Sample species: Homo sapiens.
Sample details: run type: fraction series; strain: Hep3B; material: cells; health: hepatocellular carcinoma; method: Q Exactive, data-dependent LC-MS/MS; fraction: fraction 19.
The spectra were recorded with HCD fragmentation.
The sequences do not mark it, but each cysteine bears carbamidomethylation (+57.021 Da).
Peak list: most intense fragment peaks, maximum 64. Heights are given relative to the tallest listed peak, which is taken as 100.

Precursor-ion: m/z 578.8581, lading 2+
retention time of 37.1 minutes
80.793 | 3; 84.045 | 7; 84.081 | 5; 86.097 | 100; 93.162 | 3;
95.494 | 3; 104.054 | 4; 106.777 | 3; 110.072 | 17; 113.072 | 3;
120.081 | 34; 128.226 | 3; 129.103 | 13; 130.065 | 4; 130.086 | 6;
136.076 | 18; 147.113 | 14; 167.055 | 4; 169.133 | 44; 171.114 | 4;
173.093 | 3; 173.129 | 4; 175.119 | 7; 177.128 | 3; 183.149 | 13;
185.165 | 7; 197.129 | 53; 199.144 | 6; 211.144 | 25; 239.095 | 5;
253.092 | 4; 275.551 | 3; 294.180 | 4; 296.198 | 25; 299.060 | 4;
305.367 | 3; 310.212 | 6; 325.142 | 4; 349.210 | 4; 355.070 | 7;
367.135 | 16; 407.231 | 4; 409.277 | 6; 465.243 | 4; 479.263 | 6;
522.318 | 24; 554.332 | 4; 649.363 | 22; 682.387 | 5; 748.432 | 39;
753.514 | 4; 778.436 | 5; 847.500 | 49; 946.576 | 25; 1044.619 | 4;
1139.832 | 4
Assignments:
84.081: Imm-K-NH3
86.097: Imm-L/I
120.081: Imm-F
129.103: y1-H2O
130.086: y1-NH3
147.113: y1
169.133: internal PV-CO
171.114: internal VA
183.149: a2
197.129: internal PV
199.144: internal VV
211.144: b2
294.180: y2
296.198: internal PVV
310.212: b3
409.277: b4
479.263: y4
522.318: y10(2+)
649.363: y6
748.432: y7
847.500: y8
946.576: y9
Interpretation: IPVVVAVNAFK, 99%
Modified residues: none
Formula: C56H93N13O13
Theoretical neutral mass: 1155.7016 Da
Precursor mass error: +0.1 ppm
Explained intensity: 74%
Protein: C-1-tetrahydrofolate synthase, cytoplasmic (MTHFD1, P11586)
Organism: Homo sapiens